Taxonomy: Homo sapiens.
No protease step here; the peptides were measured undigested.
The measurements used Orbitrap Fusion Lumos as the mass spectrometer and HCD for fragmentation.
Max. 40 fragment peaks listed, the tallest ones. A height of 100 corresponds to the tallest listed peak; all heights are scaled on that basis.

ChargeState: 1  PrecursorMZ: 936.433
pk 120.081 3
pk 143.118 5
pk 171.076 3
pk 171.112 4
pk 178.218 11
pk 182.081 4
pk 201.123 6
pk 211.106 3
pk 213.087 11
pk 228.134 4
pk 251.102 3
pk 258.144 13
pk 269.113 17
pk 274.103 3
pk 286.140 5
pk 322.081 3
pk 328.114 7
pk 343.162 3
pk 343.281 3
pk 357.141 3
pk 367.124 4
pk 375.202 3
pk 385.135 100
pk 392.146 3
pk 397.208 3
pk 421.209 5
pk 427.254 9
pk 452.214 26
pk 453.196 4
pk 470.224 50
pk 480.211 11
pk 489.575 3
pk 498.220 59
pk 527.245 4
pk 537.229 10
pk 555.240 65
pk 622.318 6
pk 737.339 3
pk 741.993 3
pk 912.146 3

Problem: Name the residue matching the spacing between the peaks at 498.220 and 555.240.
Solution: A gap of 57.020 fits glycine (G), residue mass 57.021.

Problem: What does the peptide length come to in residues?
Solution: The peptide is 9 residues long.

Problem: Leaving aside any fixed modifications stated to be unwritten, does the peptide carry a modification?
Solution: Yes, modified as follows: cyclisation to pyroglutamate on the N-terminus.

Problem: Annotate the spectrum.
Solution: 143.118: internal GL-CO | 171.112: internal GL | 182.081: y1 | 201.123: internal LS | 213.087: b2 | 228.134: internal GLG | 251.102: y2-H2O | 258.144: internal GLS | 269.113: y2 | 274.103: internal TDG | 286.140: internal DGL | 328.114: b3 | 343.162: internal DGLG | 357.141: a4 | 367.124: b4-H2O | 385.135: b4 | 421.209: y4-H2O | 470.224: a5 | 480.211: b5-H2O | 498.220: b5 | 527.245: a6 | 537.229: b6-H2O | 555.240: b6 | 737.339: b8-H2O

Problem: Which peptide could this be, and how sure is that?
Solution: [-17.0265]-QTDGLGLSY (99%)

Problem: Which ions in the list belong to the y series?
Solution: y1 and y2.